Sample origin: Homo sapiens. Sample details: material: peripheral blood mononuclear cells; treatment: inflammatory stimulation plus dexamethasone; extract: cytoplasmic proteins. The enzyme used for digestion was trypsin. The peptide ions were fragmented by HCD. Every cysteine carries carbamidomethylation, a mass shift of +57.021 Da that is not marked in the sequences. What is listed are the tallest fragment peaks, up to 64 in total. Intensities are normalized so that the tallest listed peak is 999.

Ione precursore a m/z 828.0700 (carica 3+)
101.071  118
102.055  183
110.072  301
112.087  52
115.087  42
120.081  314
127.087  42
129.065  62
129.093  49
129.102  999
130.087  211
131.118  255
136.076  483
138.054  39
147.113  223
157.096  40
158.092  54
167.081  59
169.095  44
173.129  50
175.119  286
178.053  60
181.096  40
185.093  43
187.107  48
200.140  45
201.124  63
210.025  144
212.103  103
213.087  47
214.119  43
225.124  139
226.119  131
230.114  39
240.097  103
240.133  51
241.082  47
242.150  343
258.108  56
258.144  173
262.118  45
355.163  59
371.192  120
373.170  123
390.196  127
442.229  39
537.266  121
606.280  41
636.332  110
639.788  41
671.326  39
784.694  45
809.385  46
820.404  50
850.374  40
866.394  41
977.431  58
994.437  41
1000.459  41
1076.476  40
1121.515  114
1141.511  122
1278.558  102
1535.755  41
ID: IQEAKDVYKEHFQDDVFNEK 0.99
Modifications: none
Molecular formula: C111H164N28O37
Calculated monoisotopic mass: 2481.1812 Da
Precursor error: +2.8 ppm
Share of listed intensity explained: 66%
Bonds covered: 11 of 19
Protein match: Nicotinamide phosphoribosyltransferase (NAMPT, P43490)
Measured neutral mass: 2481.188 Da
Order not shown by the fragments: I1-Q2, K5-E10, N18-E19
Fragment ions: [(101.071, "imm Q"), (102.055, "imm E"), (110.072, "imm H"), (120.081, "imm F"), (129.102, "y1-H2O"), (130.087, "y1-NH3"), (136.076, "imm Y"), (147.113, "y1"), (200.140, "int AK"), (225.124, "b2-NH3"), (230.114, "int QE-CO"), (240.097, "int QE-H2O"), (242.150, "b2"), (258.108, "int QE"), (258.144, "y2-H2O"), (262.118, "int FN"), (371.192, "b3"), (373.170, "y3-NH3"), (390.196, "y3"), (442.229, "b4"), (537.266, "y4"), (636.332, "y5"), (639.788, "y10^2+"), (866.394, "y7"), (977.431, "y8-NH3"), (994.437, "y8"), (1141.511, "y9"), (1278.558, "y10")]